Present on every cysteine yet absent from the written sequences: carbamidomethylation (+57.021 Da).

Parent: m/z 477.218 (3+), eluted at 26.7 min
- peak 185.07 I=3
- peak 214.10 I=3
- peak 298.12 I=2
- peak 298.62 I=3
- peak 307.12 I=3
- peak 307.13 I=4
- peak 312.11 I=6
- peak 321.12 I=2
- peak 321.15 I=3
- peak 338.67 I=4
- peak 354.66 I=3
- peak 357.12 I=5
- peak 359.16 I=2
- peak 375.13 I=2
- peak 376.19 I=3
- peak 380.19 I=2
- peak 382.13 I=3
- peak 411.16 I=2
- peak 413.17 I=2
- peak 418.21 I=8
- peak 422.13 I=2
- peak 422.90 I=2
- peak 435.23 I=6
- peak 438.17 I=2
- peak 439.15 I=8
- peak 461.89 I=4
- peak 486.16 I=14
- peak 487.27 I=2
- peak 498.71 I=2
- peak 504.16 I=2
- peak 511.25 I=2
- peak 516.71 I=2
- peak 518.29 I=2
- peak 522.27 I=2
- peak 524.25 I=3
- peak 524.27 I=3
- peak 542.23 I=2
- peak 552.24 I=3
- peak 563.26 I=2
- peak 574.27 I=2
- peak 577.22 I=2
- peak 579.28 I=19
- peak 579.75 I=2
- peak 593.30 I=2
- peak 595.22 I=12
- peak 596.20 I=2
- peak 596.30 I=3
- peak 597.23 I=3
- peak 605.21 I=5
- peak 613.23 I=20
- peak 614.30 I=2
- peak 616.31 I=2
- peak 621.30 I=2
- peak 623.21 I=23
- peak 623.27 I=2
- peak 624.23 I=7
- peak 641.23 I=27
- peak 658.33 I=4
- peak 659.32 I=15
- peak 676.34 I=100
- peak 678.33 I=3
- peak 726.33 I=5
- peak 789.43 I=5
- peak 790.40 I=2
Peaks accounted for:
435.23	y3 +PYR
522.27	y4 +S
579.28	y5 +G
676.34	y6 +P
338.67	y6^2+
789.43	y7 +I
614.30	y11^2+
375.13	b3 +W[Oxidation]GD
504.16	b4 +E
641.23	b5 +H
321.12	b5^2+
418.21	y3-17
658.33	y6-18
659.32	y6-17
357.12	b3-18
486.16	b4-18
623.21	b5-18
312.11	b5-18^2+
613.23	a5
380.19	internal EHI
382.13	internal DEH
439.15	internal GDEH
Candidate: W[Oxidation]GDEHIPGSPYR
Confidence in the match: 90%
Modifications: oxidation on W1 | Molecular formula: C64H88N18O20 | Calculated mass: 1428.6422 Da | Intensity explained: 70% | Bonds covered: 8 of 11 | Protein's organism: Homo sapiens | Neutral mass: 1428.632 Da

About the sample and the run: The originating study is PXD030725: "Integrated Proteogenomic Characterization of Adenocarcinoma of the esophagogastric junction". Organism: Homo sapiens. Peptides were produced with trypsin as the protease. These spectra were measured on autoflex.